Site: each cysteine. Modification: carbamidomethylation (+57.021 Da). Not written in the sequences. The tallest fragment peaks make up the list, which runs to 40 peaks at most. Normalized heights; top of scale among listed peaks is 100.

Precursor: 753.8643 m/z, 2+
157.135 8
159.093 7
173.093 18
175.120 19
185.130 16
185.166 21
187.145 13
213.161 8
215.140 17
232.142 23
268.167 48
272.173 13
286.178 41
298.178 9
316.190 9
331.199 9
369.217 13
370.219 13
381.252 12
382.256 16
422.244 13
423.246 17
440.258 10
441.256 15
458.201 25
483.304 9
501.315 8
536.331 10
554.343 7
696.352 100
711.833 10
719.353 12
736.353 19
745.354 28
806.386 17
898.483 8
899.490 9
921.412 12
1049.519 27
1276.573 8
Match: RGEDWSWLSASGR - 0.90
Mods: none
Calculated monoisotopic mass: 1505.7011 Da
Precursor error: +8.6 ppm
Share of listed intensity explained: 20%
Protein match: IGF-like peptide (IGFLP, B9A0V1)
Measured neutral mass: 1505.714 Da
Residues the ladder does not order: R1-D4, W5-S11
Peak assignments: 159.09 imm W, 175.12 y1, 232.14 y2, 458.20 b4, 745.35 p-17^2, 1049.52 y9, 1276.57 y11-17

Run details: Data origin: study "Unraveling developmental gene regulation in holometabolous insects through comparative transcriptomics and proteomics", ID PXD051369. Sample origin: Bombyx mori. Experimental condition: material: whole animal; time: egg, freshly laid (white); stage: egg. The digestion used trypsin. Fragment spectra were generated by HCD and measured on Orbitrap Exploris 480.